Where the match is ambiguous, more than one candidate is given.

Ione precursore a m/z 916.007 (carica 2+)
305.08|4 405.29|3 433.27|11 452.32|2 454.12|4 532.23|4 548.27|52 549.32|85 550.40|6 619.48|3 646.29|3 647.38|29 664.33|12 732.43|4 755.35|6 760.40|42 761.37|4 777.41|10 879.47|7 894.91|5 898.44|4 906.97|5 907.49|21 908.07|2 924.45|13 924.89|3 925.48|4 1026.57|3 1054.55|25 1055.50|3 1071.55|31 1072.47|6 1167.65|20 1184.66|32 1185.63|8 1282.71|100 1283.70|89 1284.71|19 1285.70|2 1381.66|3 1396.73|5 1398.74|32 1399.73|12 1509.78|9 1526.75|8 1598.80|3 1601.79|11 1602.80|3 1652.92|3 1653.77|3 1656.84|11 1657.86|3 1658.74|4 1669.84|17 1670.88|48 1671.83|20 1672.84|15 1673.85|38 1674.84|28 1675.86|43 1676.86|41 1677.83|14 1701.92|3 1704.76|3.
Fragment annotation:
y4 549.32
y5 +D 664.33
y6 +I 777.41
y7 +F 924.45
y8 +F 1071.55
y9 +L 1184.66
y10 +V 1283.70
y11 +D 1398.74
b1 +(+304.21)-Q 433.27
b2 +D 548.27
b3 +V 647.38
b4 +L 760.40
b6 +FF 1054.55
b7 +I 1167.65
b8 +D 1282.71
b9 +N 1396.73
b10 +I 1509.78
b11 +F 1656.84
y2-NH3 305.08
y4-NH3 532.23
y5-H2O 646.29
y11-NH3 1381.66
a1 405.29
a3 619.48
a4 732.43
a5 879.47
a6 1026.57
precursor-H2O^2+ 906.97
y4 13C 550.40
b4 13C 761.37
b6 13C 1055.50
y8 13C 1072.47
y9 13C 1185.63
y10 13C 1284.71
y11 13C 1399.73
b11 13C 1657.86
Peptide: (+304.21)-QDVLFFIDNIFR, secure
Modified residues: a TMTpro tag on the N-terminus; Calculated mass: 1830.0001 Da; Source protein: ATP synthase subunit beta (atpD, A0ABY3WJ22); Residues the ladder does not order: none

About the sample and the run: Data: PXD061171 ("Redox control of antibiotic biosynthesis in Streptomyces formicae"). Organism of origin: Streptomyces formicae. The sample: material: whole-cell biomass; medium: SFM agar; time: 5 days growth. The digest was prepared with trypsin. Instrument: Orbitrap Eclipse (fragmentation by CID). MS2 resolution: low (0.5 m/z tolerance).